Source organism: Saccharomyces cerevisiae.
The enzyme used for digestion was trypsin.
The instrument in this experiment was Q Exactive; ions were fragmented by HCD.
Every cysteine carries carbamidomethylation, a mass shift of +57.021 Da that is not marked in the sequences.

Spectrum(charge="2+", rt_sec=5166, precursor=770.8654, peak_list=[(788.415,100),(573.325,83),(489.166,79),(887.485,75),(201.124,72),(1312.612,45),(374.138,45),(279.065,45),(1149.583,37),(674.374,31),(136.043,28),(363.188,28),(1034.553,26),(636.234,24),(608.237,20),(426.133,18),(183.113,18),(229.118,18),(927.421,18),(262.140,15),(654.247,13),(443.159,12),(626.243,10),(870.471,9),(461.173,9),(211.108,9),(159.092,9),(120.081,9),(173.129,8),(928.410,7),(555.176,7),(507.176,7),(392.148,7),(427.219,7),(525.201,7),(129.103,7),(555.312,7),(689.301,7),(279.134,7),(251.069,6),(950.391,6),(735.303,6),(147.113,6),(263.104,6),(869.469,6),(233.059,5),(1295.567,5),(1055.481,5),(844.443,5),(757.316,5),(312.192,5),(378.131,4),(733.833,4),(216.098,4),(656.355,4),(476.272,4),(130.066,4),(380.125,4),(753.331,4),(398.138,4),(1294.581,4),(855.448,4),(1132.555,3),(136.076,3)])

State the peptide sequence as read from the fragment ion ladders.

Precursor m/z = 770.8654, charge = 2+, neutral mass = 1539.716 Da.

y series (read from the C-terminus; start 19.018, water plus a proton):
y1 147.113: +128.095 = K
y2 262.140: +115.027 = D
y3 363.188: +101.048 = T
y4 476.272: +113.084 = L/I
y5 573.325: +97.053 = P
y6 674.374: +101.049 = T
y7 788.415: +114.041 = N
y8 887.485: +99.070 = V
y9 1034.553: +147.068 = F
y10 1149.583: +115.030 = D
y11 1312.612: +163.029 = M(+31.99)
Between the last y ion and the whole peptide (MH+): 228.11 = a gap that fits D + L/I, or E + V, or M + P (order open)

The b series is read from the N-terminus and starts from a proton (1.007):
b2 229.118: +228.111 = a gap that fits D + L/I, or E + V, or M + P (order open)
b3 392.148: +163.030 = M(+31.99)
b4 507.176: +115.028 = D
b5 654.247: +147.071 = F

Together the steps give <gap 228.111>M(diox)DFVNTPLTDK, with each open stretch written as its mass. L stands for leucine or isoleucine, which have the same mass.

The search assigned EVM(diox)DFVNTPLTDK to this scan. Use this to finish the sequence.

228.111 Da is EV, whose residues add up to 228.111.
Calculated mass 1539.713 Da; observed 1539.716 Da.

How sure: strong
Peak annotations:
120.08,Imm-F
129.10,y1-H2O
147.11,y1
201.12,a2
211.11,b2-H2O
216.10,NT internal
229.12,b2
251.07,M(diox)D-CO internal
262.14,y2
263.10,VM(diox) internal
279.07,M(diox)D internal
312.19,TPL internal
363.19,y3
374.14,b3-H2O
378.13,VM(diox)D internal
392.15,b3
426.13,M(diox)DF internal
427.22,PLTD internal
476.27,y4
489.17,b4-H2O
507.18,b4
525.20,VM(diox)DF internal
555.31,y5-H2O
573.33,y5
636.23,b5-H2O
654.25,b5
656.36,y6-H2O
674.37,y6
735.30,b6-H2O
788.42,y7
869.47,y8-H2O
887.49,y8
950.39,b8-H2O
1034.55,y9
1132.56,y10-NH3
1149.58,y10
1312.61,y11